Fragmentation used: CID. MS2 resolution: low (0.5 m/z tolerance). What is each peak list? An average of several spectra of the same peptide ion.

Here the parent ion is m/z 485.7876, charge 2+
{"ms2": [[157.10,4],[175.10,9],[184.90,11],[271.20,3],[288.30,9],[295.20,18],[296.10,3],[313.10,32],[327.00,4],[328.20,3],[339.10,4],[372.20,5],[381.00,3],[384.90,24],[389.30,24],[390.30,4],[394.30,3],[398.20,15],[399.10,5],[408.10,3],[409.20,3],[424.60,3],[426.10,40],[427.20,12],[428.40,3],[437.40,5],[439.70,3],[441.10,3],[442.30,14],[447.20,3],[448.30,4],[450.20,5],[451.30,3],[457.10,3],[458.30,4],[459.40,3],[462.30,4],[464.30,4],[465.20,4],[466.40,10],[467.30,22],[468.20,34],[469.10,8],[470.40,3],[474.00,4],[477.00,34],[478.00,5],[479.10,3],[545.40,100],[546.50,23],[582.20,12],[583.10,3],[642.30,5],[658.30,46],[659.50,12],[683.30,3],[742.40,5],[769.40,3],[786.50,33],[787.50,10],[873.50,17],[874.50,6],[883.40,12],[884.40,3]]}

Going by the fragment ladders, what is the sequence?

The precursor has m/z 485.7876 and charge 2+, which gives a neutral mass of 969.561 Da.

y ions read from the C-terminal end; the starting point is water plus a proton (19.018):
y1 175.10: +156.08 = R
y2 288.30: +113.20 = L/I
y3 389.30: +101.00 = T
y 545.40: +156.10 = a gap that could be R, or G + V
y 658.30: +112.90 = L/I
y 786.50: +128.20 = K/Q
y 873.50: +87.00 = S
MH+ minus the last y ion: 97.07 = P

Series: b; read from: N-terminus; start: a proton (1.007):
b2 184.90: +183.89 = a gap that could be A + L/I, or P + S
b3 313.10: +128.20 = K/Q
b4 426.10: +113.00 = L/I
b 582.20: +156.10 = a gap that could be R, or G + V
b 683.30: +101.10 = T
From the final b ion to the whole peptide (MH+ minus water): 269.26 = a gap that could be L/I + R

These singly charged ions give only part of the sequence: PS(K/Q)L[156.10]TLR. Each L may be isoleucine.

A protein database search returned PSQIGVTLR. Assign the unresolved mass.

Gap 156.10 -> GV (156.090)
Peptide mass: 969.561 Da (calculated).

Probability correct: 99%
Fragment matches: 545.40 (y5), 658.30 (y6), 426.10 (b4), 477.00 (parent-H2O++), 786.50 (y7), 313.10 (b3), 384.90 (y7-H2O++), 389.30 (y3), 546.50 (y5 isotope), 295.20 (b3-H2O), 873.50 (y8), 398.20 (a4), 582.20 (b6), 427.20 (b4 isotope), 184.90 (b2), 787.50 (y7 isotope), 288.30 (y2), 175.10 (y1), 874.50 (y8 isotope), 372.20 (y3-NH3), 390.30 (y3 isotope), 769.40 (y7-NH3), 409.20 (b4-NH3), 470.40 (y4-H2O), 271.20 (y2-NH3), 583.10 (b6 isotope), 683.30 (b7)